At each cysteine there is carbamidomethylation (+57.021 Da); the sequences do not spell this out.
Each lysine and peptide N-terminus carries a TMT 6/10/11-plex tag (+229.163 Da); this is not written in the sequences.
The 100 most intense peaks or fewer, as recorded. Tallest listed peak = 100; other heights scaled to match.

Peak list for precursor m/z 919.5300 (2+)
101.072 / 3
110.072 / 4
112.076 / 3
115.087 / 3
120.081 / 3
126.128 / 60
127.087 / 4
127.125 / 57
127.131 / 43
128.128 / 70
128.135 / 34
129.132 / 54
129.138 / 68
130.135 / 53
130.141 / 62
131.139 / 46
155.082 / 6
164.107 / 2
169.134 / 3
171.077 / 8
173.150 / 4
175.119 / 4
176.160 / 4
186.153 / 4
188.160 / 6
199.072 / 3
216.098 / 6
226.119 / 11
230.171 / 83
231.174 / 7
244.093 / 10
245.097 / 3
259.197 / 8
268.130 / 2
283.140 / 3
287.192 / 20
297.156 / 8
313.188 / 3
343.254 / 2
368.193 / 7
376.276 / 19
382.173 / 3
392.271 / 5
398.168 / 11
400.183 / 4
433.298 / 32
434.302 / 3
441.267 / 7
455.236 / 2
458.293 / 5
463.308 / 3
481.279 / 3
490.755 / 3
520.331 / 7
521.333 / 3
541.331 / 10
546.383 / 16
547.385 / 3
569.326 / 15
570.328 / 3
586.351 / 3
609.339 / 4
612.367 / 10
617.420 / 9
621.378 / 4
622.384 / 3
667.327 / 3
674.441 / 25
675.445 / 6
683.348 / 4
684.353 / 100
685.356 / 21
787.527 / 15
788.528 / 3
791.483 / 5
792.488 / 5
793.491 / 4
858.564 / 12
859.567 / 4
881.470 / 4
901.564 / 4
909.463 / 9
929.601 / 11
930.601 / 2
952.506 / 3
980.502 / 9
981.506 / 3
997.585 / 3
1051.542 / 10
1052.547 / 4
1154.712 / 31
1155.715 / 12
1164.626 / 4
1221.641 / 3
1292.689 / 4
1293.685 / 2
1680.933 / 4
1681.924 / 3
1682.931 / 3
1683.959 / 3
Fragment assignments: 101.072 [Imm-Q], 126.128 [tag reporter], 127.087 [int PG-CO], 127.125 [tag reporter], 127.131 [tag reporter], 128.128 [tag reporter], 128.135 [tag reporter], 129.132 [tag reporter], 129.138 [tag reporter], 130.135 [tag reporter], 130.141 [tag reporter], 131.139 [tag reporter], 155.082 [int PG], 216.098 [int QD-CO], 226.119 [int PQ], 230.171 [intact tag], 231.174 [intact tag isotope], 244.093 [int QD], 245.097 [int QD isotope], 259.197 [a(1)], 283.140 [int PGQ], 287.192 [b(1)], 297.156 [int PQA], 313.188 [int AALG], 368.193 [int PQAA], 376.276 [y(1)], 398.168 [int PGQD], 433.298 [y(2)], 434.302 [y(2) isotope], 441.267 [b(3)], 481.279 [int PQAAL], 541.331 [a(4)], 546.383 [y(3)], 547.385 [y(3) isotope], 569.326 [b(4)], 570.328 [b(4) isotope], 617.420 [y(4)], 667.327 [b(5)-NH3], 674.441 [y(5)], 675.445 [y(5) isotope], 684.353 [b(5)], 685.356 [b(5) isotope], 787.527 [y(6)], 788.528 [y(6) isotope], 858.564 [y(7)], 859.567 [y(7) isotope], 881.470 [a(7)], 909.463 [b(7)], 929.601 [y(8)], 930.601 [y(8) isotope], 952.506 [a(8)], 980.502 [b(8)], 981.506 [b(8) isotope], 1051.542 [b(9)], 1052.547 [b(9) isotope], 1154.712 [y(10)], 1155.715 [y(10) isotope], 1164.626 [b(10)], 1221.641 [b(11)], 1292.689 [b(12)], 1293.685 [b(12) isotope]
Call: GPGQDPQAALGALGK (99%)
Modified residues: only the fixed ones
Molecular formula: C75[13C]8H138N20[15N]2O24
Monoisotopic mass: 1837.0463 Da
Mass error: -0.5 ppm
Matched intensity: 88%
Protein match: Valine--tRNA ligase (Vars1, Q9Z1Q9)
Taxon: Mus musculus
Neutral mass: 1837.045 Da

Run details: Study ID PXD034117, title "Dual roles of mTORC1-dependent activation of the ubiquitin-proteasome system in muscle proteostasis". Origin (species): Mus musculus. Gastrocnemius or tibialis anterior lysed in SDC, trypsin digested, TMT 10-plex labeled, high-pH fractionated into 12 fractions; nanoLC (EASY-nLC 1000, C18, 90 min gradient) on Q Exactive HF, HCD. The proteins underwent trypsin digestion. Analysis was carried out on Q Exactive HF.